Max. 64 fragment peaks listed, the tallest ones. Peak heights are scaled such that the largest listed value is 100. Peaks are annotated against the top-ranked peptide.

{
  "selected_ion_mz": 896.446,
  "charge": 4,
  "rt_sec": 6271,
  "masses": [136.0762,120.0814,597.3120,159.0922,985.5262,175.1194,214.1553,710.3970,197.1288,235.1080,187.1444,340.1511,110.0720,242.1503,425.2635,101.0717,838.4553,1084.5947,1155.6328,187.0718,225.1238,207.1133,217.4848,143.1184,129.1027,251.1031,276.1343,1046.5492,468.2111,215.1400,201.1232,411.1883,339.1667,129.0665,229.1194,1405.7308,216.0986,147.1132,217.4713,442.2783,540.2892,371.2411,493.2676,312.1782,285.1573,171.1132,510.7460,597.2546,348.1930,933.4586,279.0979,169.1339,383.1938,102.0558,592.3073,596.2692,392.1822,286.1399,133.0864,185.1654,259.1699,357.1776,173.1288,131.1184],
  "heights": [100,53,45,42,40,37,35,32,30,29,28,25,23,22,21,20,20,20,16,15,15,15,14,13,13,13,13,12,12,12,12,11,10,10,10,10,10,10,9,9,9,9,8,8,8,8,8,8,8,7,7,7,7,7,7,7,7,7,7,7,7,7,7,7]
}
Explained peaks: 101.0717 [a1] | 102.0558 [Imm-E] | 110.0720 [Imm-H] | 120.0814 [Imm-F] | 129.0665 [AG internal] | 136.0762 [Imm-Y] | 143.1184 [AV-CO internal] | 171.1132 [AV internal] | 173.1288 [LS-CO internal] | 175.1194 [y1] | 187.0718 [DA internal] | 201.1232 [LS internal] | 207.1133 [YA-CO internal] | 214.1553 [a2] | 216.0986 [SQ internal] | 225.1238 [b2-NH3] | 229.1194 [LD internal] | 235.1080 [YA internal] | 242.1503 [b2] | 251.1031 [SY internal] | 276.1343 [FQ internal] | 279.0979 [DY internal] | 286.1399 [LGD internal] | 312.1782 [y2] | 339.1667 [b3-H2O] | 340.1511 [b3-NH3] | 357.1776 [b3] | 392.1822 [LDY internal] | 411.1883 [b4-NH3] | 425.2635 [y3] | 468.2111 [b5-NH3] | 493.2676 [y8++] | 540.2892 [y4] | 596.2692 [b6-H2O] | 597.2546 [b6-NH3] | 597.3120 [y5] | 710.3970 [y6] | 838.4553 [y7] | 985.5262 [y8] | 1084.5947 [y9] | 1155.6328 [y10] | 1405.7308 [y12]
Candidates:
#1 QLDAGEEATTTK(gg)SQVLDYLSYAVFQLGDLHR	probable, 90%
Modified residues: a diglycine remnant of ubiquitin on K12; Calculated monoisotopic mass: 3581.7638 Da; Explained intensity: 75%; Cleavages seen: 13 of 30; Protein match: Prolyl 4-hydroxylase subunit alpha-2 (P4HA2, O15460); Position in protein: 195-225; Taxon: Homo sapiens

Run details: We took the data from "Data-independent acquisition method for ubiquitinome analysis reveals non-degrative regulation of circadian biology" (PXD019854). The origin of the sample is Homo sapiens. The sample: strain: U2OS; material: cells; treatment: MG132 (proteasome inhibitor); dose: 10 µM; time: 4 h; medium: DMEM with 10% fetal bovine serum; extract: diGly (K-ε-GG) antibody enrichment; fraction: pool P2. Protein digestion was performed with trypsin. Instrument and fragmentation method: Q Exactive, HCD.